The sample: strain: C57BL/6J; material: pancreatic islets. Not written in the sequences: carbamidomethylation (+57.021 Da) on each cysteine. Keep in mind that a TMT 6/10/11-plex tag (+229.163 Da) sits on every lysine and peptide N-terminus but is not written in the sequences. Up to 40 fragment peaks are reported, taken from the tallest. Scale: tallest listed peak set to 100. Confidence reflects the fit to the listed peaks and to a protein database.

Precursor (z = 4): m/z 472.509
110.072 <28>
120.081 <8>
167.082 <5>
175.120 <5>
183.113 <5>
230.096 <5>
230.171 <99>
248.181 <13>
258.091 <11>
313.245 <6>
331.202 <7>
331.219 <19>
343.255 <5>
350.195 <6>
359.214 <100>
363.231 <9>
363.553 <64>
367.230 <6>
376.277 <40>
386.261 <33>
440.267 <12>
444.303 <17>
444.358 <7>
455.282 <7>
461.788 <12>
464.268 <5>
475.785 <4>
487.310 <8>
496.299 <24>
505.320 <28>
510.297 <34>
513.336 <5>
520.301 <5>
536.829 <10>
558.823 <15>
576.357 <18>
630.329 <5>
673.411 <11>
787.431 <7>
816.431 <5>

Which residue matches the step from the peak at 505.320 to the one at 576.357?
With a residue mass of 71.037, alanine (A) matches the gap of 71.037.

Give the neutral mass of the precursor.
1886.007 Da. Working: subtract the proton mass 1.00728 from the m/z, then multiply by 4.

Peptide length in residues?
13 residues in total.

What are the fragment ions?
- y1 +K, 376.277
- y2 +E, 505.320
- y3 +A, 576.357
- y4 +P, 673.411
- b1 +E, 359.214
- b4(2+) +LPR, 363.231
- b6(2+) +PG, 440.267
- b7(2+) +A, 475.785
- y2-H2O, 487.310
- b8-H3PO4(2+), 510.297
- b9-H3PO4(2+), 558.823
- a1, 331.219
- a2, 444.303
- intact tag, 230.171

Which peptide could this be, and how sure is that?
ELPRPGAS(ph)PPAEK [99%]

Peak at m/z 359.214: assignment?
The m/z 359.214 peak is b1, meaning the first residue (E), charge 1+.

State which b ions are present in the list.
b1, b4, b6 and b7.